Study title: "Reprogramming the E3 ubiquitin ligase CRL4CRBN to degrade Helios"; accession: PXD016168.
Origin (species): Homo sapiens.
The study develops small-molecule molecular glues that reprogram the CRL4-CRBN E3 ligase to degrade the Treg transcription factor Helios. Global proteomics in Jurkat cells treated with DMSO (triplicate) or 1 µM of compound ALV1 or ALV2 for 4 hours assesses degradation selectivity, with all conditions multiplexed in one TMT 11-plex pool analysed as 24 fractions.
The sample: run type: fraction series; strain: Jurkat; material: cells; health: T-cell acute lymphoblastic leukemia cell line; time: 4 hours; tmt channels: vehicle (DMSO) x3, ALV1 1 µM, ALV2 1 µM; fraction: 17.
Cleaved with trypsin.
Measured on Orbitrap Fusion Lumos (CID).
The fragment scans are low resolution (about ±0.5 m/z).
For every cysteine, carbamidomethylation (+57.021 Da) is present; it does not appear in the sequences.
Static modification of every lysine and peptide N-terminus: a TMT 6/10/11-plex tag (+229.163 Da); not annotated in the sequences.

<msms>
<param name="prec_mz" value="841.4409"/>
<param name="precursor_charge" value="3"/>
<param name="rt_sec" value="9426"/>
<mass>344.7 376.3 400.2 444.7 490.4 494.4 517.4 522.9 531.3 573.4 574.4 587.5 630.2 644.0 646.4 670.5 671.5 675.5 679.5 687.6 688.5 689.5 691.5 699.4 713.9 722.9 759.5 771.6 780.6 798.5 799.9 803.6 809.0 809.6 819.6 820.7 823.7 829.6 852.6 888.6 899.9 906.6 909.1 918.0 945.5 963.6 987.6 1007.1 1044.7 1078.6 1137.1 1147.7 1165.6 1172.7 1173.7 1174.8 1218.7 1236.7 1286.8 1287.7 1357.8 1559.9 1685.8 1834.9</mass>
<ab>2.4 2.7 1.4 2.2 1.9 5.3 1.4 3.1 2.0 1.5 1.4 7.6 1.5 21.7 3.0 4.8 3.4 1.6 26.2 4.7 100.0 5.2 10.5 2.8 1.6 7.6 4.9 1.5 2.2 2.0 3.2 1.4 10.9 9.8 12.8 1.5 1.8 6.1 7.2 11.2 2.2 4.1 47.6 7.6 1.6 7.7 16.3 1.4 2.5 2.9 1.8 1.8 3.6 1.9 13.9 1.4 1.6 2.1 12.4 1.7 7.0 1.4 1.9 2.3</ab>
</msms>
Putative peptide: SSLELEVGEIASDGSMPTNK (very high, 99%)
Calculated monoisotopic mass: 2521.2987 Da | Precursor error: +0.8 ppm | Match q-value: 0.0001 | Observed mass: 2521.301 Da | Residues the ladder does not order: S1-L3, P17-T18, N19-K20
What each peak is:
* 688.5 = y4
* 909.1 = b16-H2O^2+
* 679.5 = b11^2+
* 644.0 = b10^2+
* 987.6 = b7
* 1173.7 = b9
* 819.6 = y5
* 1286.8 = b10
* 888.6 = b6
* 809.0 = b14^2+ or y14-H2O^2+
* 963.6 = y7
* 918.0 = b16^2+
* 722.9 = b12^2+
* 587.5 = b9^2+
* 852.6 = b15^2+
* 1357.8 = b11
* 494.4 = b7^2+
* 689.5 = y4 isotope
* 759.5 = b5
* 906.6 = y6
* 1165.6 = y9
* 522.9 = b8^2+
* 646.4 = b4
* 1078.6 = y8
* 1044.7 = b8
* 344.7 = y4^2+
* 1834.9 = b16
* 780.6 = b13^2+
* 1236.7 = y10
* 490.4 = y2
* 1287.7 = b10 isotope
* 820.7 = y5 isotope
* 517.4 = b3
* 1559.9 = b13
* 1174.8 = b9 isotope